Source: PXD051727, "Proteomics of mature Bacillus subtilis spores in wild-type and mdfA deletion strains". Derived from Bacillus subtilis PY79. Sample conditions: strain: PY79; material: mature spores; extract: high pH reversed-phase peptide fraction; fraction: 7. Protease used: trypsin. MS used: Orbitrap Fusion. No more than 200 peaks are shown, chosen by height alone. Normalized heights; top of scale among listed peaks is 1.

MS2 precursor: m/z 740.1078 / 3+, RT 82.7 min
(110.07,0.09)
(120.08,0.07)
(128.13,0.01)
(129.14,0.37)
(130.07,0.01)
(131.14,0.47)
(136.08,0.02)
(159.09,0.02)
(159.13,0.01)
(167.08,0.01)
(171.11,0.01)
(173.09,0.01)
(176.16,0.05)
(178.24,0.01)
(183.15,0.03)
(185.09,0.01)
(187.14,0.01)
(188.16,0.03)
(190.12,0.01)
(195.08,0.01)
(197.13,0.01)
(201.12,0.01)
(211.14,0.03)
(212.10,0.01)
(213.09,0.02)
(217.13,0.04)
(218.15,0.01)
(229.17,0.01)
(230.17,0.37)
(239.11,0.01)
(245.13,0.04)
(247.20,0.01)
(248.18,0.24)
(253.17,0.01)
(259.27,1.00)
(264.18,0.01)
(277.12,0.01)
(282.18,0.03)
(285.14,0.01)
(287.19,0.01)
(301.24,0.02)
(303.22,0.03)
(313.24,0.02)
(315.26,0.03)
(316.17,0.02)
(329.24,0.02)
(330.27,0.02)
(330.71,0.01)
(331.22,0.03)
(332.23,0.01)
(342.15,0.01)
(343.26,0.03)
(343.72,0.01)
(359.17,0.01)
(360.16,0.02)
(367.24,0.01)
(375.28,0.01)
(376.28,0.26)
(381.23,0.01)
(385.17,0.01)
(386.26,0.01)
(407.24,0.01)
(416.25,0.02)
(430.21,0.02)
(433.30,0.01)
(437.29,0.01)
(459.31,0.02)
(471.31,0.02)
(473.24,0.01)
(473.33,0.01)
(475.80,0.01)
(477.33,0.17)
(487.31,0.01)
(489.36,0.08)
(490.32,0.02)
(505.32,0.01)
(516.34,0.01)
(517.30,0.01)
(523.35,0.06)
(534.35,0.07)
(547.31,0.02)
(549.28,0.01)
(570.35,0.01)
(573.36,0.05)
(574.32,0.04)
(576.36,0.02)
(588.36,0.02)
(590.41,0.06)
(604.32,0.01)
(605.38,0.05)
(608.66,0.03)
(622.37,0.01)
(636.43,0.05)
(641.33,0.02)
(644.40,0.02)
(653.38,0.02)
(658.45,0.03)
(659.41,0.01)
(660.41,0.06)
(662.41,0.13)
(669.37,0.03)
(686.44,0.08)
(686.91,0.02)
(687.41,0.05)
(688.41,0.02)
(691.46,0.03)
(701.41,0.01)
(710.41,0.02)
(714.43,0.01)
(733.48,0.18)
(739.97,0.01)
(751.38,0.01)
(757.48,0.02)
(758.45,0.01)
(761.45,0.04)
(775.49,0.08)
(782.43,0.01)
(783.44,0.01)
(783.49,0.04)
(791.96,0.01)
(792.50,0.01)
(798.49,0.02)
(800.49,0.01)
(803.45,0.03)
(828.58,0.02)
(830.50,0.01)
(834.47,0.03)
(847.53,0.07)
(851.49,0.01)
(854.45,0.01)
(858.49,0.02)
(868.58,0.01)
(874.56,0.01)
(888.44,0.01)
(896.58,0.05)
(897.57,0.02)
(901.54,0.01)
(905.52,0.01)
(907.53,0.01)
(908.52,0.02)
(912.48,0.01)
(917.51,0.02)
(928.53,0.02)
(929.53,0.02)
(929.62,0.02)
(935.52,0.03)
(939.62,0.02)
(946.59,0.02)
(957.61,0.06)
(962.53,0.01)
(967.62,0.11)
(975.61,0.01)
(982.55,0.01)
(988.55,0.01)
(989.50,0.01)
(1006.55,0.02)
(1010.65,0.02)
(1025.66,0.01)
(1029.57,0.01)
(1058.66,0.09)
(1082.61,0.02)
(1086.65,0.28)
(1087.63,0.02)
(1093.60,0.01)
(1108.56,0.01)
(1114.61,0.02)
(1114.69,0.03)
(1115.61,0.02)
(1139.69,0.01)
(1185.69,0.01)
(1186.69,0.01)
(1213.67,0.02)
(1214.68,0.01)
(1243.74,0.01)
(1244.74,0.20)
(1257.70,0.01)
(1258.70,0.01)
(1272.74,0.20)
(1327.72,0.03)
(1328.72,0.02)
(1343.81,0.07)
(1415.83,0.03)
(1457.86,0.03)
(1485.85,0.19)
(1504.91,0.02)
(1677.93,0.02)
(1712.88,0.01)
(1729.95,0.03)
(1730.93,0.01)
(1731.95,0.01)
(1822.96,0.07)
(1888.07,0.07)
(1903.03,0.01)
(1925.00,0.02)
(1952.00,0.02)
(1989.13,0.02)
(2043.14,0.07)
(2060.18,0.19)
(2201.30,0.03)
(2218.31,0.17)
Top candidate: (tmt)-LQK(tmt)EEWVNPFLK(tmt)
Match probability: 0.99
Modified residues: a TMT 6/10/11-plex tag on the N-terminus, a TMT 6/10/11-plex tag on K3 and a TMT 6/10/11-plex tag on K12
Molecular formula: C97[13C]12H171N20[15N]3O25
Monoisotopic mass: 2217.3130 Da
Share of listed intensity explained: 36%
Backbone bonds with an ion: 11 of 11
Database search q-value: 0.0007
Protein: Cystathionine gamma-synthase/O-acetylhomoserine (thiol)-lyase (metI, O31631)
Position in protein: 287-298
Organism: Bacillus subtilis
Peaks accounted for: 376.28 y1, 489.36 y2, 636.43 y3, 733.48 y4, 367.24 y4++, 847.53 y5, 946.59 y6, 343.26 b1, 471.31 b2, 828.58 b3, 957.61 b4, 1086.65 b5, 1272.74 b6, 1485.85 b8, 791.96 b9++, 830.50 y5-NH3, 783.44 b9-NH3++, 315.26 a1, 929.62 a4, 1244.74 a6, 1457.86 a8, 359.17 NPF internal, 120.08 imm(F), 159.09 imm(W), 230.17 intact tag, 128.13 reporter, 129.14 reporter, 131.14 reporter